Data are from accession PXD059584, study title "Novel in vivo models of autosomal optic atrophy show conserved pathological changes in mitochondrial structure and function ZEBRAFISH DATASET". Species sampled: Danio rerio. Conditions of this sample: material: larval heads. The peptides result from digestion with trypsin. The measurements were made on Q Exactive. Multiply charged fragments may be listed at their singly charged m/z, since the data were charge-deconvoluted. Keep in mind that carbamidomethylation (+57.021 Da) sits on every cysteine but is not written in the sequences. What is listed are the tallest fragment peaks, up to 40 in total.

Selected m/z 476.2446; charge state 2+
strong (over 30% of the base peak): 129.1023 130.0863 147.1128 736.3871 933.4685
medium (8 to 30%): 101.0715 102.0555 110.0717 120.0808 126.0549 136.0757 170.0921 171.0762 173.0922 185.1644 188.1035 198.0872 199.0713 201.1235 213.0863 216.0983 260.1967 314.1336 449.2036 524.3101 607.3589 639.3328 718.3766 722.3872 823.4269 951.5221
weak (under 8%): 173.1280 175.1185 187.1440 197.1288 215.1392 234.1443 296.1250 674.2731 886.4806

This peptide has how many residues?
Peptide length = 8 residues.

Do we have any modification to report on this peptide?
None.

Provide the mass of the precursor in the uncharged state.
The expression (m/z − 1.00728) × 2 evaluates to 950.475 Da.

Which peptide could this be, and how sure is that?
  QSPDTYIK (prob. 0.99)

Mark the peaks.
mz,ion
147.1128,y1
260.1967,y2
524.3101,y4
639.3328,y5
736.3871,y6
823.4269,y7
216.0983,b2
129.1023,y1-18
130.0863,y1-17
718.3766,y6-18
198.0872,b2-18
199.0713,b2-17
296.1250,b3-17
674.2731,b6-18
101.0715,a1
188.1035,a2
213.0863,int PD
314.1336,int PDT
136.0757,Imm-Y

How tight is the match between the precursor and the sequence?
The error is +3.9 ppm, given a calculated m/z of 476.2427.

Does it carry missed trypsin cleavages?
Missed cleavages: none.

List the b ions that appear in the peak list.
b2.